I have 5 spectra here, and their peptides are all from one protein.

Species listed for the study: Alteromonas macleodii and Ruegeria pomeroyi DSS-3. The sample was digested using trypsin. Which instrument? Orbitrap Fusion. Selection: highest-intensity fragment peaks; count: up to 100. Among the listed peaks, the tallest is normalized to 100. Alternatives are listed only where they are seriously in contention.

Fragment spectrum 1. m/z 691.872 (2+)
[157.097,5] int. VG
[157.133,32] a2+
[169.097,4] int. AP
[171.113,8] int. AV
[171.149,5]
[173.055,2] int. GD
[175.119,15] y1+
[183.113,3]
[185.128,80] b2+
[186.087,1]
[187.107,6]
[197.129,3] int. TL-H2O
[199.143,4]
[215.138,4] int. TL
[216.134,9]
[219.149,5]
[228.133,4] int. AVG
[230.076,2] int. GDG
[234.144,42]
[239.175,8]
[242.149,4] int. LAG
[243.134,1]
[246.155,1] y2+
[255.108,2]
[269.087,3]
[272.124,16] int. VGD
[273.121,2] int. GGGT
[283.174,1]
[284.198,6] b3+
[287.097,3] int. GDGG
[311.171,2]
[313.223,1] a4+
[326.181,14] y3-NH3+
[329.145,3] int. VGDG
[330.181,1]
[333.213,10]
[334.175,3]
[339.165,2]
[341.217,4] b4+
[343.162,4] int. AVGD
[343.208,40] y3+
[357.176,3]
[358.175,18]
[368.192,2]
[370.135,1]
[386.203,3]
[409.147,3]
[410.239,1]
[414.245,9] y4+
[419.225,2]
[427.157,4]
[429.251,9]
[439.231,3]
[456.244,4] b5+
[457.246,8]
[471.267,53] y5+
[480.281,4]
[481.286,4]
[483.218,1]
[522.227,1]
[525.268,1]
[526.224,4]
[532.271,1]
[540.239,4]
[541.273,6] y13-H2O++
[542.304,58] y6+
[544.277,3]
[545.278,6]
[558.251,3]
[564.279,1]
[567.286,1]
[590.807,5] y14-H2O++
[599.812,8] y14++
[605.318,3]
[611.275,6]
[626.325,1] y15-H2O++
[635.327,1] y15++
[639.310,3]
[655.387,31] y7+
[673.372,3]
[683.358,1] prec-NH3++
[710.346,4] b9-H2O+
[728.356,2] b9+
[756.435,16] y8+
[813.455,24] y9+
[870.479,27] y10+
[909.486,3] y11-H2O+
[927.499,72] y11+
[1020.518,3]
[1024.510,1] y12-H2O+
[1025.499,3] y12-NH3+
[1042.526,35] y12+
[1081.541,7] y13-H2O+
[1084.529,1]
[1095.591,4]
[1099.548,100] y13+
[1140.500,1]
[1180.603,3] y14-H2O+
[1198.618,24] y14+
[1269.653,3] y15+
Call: LAVGDGGGTLAGAPAR
Estimated probability: 0.99

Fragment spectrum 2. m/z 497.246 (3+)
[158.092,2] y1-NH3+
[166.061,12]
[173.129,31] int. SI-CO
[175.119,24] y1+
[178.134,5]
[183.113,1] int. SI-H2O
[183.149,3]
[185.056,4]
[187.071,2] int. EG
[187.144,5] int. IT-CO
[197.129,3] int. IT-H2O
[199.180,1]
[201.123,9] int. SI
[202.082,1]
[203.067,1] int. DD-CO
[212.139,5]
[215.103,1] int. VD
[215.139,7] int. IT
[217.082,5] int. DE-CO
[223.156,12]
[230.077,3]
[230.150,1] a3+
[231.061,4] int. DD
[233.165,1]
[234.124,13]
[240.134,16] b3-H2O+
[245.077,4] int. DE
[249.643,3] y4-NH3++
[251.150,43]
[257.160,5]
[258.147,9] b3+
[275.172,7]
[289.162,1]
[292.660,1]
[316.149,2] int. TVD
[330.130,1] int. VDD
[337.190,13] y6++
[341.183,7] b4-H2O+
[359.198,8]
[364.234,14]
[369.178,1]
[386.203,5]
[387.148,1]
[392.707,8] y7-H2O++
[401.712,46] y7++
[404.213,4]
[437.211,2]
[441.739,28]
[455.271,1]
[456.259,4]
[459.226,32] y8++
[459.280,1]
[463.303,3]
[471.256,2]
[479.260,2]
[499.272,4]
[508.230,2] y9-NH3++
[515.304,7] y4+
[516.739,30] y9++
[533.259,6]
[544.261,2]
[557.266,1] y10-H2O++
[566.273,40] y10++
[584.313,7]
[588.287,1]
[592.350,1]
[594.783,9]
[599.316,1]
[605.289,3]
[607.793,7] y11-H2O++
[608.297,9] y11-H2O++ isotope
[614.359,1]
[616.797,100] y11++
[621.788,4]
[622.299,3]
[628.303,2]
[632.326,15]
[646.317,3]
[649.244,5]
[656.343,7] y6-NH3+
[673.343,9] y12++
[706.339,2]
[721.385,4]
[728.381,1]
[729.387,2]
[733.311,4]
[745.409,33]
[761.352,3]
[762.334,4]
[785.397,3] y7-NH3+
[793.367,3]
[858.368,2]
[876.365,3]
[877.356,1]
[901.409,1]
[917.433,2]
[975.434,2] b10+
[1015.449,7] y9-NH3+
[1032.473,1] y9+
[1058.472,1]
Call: GSITVDDEGTPSRR
Estimated probability: 0.99
Further peaks fit a co-eluting peptide: ERGIQISTTNQDK [z=3] - b4+ 456.259, b5+ 584.313, y5+ 605.289, y6+ 706.339, y7+ 793.367

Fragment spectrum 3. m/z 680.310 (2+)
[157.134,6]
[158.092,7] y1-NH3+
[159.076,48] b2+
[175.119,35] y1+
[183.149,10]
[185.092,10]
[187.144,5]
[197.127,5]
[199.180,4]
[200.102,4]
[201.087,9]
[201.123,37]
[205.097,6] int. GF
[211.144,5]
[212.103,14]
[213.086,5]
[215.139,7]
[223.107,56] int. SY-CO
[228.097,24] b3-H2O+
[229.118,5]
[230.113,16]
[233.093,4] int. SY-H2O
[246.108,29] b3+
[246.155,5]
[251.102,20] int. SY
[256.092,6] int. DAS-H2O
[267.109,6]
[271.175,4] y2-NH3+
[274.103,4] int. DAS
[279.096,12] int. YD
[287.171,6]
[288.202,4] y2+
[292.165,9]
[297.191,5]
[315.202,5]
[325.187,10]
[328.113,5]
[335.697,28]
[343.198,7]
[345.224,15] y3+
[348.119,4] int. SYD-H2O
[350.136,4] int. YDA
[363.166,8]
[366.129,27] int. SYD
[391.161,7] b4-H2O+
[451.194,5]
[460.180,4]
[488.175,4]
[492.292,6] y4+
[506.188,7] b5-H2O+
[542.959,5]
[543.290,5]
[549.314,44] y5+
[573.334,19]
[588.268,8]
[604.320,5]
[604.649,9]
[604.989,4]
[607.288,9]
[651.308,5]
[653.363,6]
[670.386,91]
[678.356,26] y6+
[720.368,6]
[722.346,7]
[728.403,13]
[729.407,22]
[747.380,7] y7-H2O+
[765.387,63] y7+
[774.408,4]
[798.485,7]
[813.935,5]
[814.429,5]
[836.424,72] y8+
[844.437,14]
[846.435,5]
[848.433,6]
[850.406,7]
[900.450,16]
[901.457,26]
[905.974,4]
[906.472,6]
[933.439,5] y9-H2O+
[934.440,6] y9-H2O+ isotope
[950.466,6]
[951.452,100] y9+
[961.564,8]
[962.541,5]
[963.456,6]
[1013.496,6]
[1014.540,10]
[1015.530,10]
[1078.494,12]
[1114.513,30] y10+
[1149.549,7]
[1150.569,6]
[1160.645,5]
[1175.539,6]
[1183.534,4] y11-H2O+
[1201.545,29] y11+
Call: SASYDASEGFGLR
Estimated probability: 0.99

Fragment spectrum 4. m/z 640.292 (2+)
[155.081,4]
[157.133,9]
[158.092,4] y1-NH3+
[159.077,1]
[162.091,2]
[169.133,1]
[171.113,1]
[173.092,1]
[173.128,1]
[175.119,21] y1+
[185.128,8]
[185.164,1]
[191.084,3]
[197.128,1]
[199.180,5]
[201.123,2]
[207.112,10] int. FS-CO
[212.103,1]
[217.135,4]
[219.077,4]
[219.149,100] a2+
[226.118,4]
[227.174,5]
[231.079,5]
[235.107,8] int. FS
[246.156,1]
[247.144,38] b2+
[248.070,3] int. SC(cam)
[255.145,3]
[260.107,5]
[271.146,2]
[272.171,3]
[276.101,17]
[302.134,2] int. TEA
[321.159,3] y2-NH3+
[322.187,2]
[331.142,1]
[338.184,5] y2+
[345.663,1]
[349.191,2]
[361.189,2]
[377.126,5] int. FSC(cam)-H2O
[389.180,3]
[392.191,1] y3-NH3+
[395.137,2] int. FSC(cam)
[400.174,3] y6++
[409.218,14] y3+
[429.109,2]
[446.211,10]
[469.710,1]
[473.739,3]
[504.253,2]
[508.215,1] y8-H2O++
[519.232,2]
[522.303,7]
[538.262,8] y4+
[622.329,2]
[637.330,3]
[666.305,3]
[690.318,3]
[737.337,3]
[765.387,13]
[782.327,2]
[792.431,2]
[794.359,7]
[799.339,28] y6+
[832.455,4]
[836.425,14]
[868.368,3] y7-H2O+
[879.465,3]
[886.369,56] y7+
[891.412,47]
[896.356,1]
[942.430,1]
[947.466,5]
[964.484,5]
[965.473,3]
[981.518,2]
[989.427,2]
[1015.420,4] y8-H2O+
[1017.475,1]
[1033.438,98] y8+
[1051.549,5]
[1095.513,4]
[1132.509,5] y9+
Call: FVFSC(cam)TEAYR
Estimated probability: 0.99
Further peaks fit a co-eluting peptide: SGMIPGAFSC(cam)PR [z=2] - y2+ 272.171, b3+ 276.101, y4+ 519.232, y5+ 666.305, y6+ 737.337, y7+ 794.359, y8+ 891.412

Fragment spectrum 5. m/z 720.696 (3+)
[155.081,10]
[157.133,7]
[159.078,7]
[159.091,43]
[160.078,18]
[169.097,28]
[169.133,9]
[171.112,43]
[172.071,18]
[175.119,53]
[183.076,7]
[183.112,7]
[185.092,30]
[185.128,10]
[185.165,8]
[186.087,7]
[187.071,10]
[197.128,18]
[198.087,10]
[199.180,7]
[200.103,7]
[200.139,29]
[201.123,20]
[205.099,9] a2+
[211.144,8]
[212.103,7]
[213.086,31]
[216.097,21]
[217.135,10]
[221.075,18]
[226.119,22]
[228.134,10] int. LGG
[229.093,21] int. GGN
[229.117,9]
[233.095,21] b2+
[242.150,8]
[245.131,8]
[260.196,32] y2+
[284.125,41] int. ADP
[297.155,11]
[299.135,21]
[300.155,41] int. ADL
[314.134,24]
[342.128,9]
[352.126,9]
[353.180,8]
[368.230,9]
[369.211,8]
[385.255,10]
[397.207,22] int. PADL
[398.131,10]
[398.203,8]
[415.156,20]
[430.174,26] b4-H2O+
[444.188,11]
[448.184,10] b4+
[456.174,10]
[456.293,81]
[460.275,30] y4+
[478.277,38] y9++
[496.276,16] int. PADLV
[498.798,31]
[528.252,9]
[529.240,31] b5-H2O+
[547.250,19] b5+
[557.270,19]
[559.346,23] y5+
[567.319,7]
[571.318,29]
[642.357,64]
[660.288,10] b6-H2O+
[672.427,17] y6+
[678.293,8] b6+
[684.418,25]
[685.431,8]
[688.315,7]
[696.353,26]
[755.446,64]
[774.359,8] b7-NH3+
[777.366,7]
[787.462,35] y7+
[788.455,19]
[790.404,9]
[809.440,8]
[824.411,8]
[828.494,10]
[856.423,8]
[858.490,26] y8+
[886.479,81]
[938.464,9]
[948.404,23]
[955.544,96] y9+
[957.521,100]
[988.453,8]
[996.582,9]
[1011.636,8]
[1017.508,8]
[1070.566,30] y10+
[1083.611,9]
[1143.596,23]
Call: MTNTVMLGGNADPADLVAEIK
Estimated probability: 0.99

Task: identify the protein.
TldD/PmbA family protein (SPO3077, Q5LNX6, Ruegeria pomeroyi).

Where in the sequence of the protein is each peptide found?
SASYDASEGFGLR (53-65), LAVGDGGGTLAGAPAR (94-109), GSITVDDEGTPSRR (298-311), MTNTVMLGGNADPADLVAEIK (354-374), FVFSCTEAYR (394-403).

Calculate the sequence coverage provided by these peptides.
They account for 74 of the protein's 473 residues (16%).